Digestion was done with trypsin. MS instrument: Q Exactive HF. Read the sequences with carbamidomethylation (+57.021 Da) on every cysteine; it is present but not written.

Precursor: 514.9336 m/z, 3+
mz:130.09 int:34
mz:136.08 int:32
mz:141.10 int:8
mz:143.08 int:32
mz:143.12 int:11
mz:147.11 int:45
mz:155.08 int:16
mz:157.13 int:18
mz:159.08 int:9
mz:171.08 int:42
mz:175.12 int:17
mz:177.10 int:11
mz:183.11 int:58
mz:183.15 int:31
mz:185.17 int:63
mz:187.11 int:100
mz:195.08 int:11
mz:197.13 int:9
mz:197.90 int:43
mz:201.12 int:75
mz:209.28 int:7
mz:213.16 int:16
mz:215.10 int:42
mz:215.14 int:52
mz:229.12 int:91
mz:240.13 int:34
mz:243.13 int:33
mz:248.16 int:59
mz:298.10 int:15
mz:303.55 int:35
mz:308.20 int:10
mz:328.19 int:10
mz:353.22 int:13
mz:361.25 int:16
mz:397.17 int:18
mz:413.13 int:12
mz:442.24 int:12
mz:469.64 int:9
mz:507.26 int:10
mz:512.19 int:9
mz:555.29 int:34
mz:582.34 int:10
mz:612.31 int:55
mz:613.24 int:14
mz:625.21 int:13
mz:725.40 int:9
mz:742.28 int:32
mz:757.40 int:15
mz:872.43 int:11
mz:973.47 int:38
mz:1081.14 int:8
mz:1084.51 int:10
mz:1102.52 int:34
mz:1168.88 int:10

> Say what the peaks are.
147.11 y1+ +K, 248.16 y2+ +T, 361.25 y3+ +L, 757.40 y6+ +CHV, 872.43 y7+ +D, 973.47 y8+ +T, 1102.52 y9+ +E, 229.12 b2+ +LD, 328.19 b3+ +V, 130.09 y1-NH3+, 1084.51 y9-H2O+, 201.12 a2+, 397.17 int. CHV, 413.13 int. DCH, 512.19 int. DCHV

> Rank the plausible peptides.
LDVLETDCHVLTK
Certainty: very high
Runners-up: none

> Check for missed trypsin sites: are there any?
The peptide contains none.

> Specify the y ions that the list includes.
y1, y2, y3, y6, y7, y8 and y9.

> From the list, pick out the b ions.
b2 and b3.

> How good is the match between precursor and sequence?
Against the calculated m/z of 514.9326, the error is +2.0 ppm.